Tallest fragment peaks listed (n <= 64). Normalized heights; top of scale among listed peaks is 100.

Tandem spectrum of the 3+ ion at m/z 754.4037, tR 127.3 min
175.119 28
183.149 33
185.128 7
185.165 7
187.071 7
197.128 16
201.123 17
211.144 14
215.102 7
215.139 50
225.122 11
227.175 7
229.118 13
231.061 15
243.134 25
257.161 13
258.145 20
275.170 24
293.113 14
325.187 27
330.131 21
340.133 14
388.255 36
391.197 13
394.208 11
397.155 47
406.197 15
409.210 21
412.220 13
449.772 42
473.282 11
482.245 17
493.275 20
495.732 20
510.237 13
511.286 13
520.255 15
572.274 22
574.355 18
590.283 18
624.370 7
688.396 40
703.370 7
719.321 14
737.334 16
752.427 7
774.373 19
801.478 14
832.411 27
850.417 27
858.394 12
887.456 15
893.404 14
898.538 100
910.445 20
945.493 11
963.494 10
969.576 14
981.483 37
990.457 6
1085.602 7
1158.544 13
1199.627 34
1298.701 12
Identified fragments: 275.170 (y2 +QK), 388.255 (y3 +I), 574.355 (y5 +SV), 688.396 (y6 +N), 801.478 (y7 +L), 898.538 (y8 +P), 449.772 (y8^2+), 969.576 (y9 +A), 1199.627 (y11 +DD), 1298.701 (y12 +V), 243.134 (b2 +EL), 737.334 (b6), 850.417 (b7 +L), 963.494 (b8 +L), 257.161 (y2-H2O), 258.145 (y2-NH3), 225.122 (b2-H2O), 590.283 (b5-H2O), 719.321 (b6-H2O), 832.411 (b7-H2O), 945.493 (b8-H2O), 215.139 (a2), 183.149 (int PL-CO), 187.071 (int DA), 211.144 (int PL), 215.102 (int VD), 227.175 (int LL), 231.061 (int DD), 293.113 (int YE), 325.187 (int PLN), 330.131 (int VDD), 406.197 (int YEL), 412.220 (int PLNS), 511.286 (int PLNSV), 624.370 (int PLNSVI)
Ranked matches:
1) ELTTYELLVDDAPLNSVIQK (prob. 99%)
PTMs: none; Chemical formula: C101H165N23O35; Calculated mass: 2260.1838 Da; Cleavages seen: 12 of 19; Source protein: Chromosome partitioning protein ParA (parA, Q5LWF1); Neutral mass: 2260.189 Da

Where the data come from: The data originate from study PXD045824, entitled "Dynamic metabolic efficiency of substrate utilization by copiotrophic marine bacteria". Species in the dataset: Alteromonas macleodii and Ruegeria pomeroyi DSS-3. Experimental condition: strain: DSS-3; material: cells; medium: acetate. Digestion enzyme: trypsin. What were the spectra measured on? Orbitrap Fusion.